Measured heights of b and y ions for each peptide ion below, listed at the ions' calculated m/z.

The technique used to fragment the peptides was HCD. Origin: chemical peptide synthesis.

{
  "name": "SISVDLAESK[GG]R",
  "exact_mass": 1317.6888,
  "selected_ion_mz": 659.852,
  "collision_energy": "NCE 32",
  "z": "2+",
  "peaks": [[175.119, 12, "y1"], [201.123, 39, "b2"], [288.155, 22, "b3"], [387.224, 4, "b4"], [409.230, 2, "y6^2+"], [417.257, 4, "y2"], [466.743, 4, "y7^2+"], [502.251, 6, "b5"], [504.289, 26, "y3"], [516.278, 2, "y8^2+"], [559.794, 5, "y9^2+"], [633.331, 41, "y4"], [704.369, 81, "y5"], [817.453, 46, "y6"], [932.480, 100, "y7"], [1031.548, 23, "y8"], [1118.580, 73, "y9"]]
}

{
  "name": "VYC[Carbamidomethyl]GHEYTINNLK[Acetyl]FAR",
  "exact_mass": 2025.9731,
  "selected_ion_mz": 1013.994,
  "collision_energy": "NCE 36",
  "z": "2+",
  "peaks": [[175.119, 25, "y1"], [246.156, 8, "y2"], [263.139, 8, "b2"], [393.224, 9, "y3"], [563.330, 21, "y4"], [617.250, 20, "b5"], [676.414, 13, "y5"], [746.293, 23, "b6"], [790.457, 13, "y6"], [904.500, 44, "y7"], [909.356, 5, "b7"], [1010.404, 5, "b8"], [1017.584, 26, "y8"], [1118.632, 72, "y9"], [1281.695, 100, "y10"], [1410.738, 79, "y11"], [1604.818, 17, "y13"]]
}

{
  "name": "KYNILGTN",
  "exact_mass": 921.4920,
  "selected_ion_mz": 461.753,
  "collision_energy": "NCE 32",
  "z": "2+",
  "peaks": [[133.061, 100, "y1"], [234.108, 18, "y2"], [291.130, 8, "y3"], [292.166, 5, "b2"], [404.214, 4, "y4"], [406.208, 8, "b3"], [517.298, 2, "y5"], [519.293, 28, "b4"], [632.377, 17, "b5"], [689.398, 10, "b6"], [790.446, 6, "b7"]]
}

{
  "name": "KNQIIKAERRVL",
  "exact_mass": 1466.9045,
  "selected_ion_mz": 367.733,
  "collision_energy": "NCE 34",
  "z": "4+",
  "peaks": [[132.102, 10, "y1"], [243.145, 5, "b2"], [272.190, 5, "y4^2+"], [309.187, 2, "b8^3+"], [328.882, 2, "y8^3+"], [371.204, 11, "b3"], [372.230, 28, "y6^2+"], [387.271, 2, "y3"], [436.277, 100, "y7^2+"], [447.277, 9, "y11^3+"], [492.819, 73, "y8^2+"], [543.373, 2, "y4"], [549.361, 42, "y9^2+"], [613.391, 12, "y10^2+"], [619.378, 4, "b10^2+"]]
}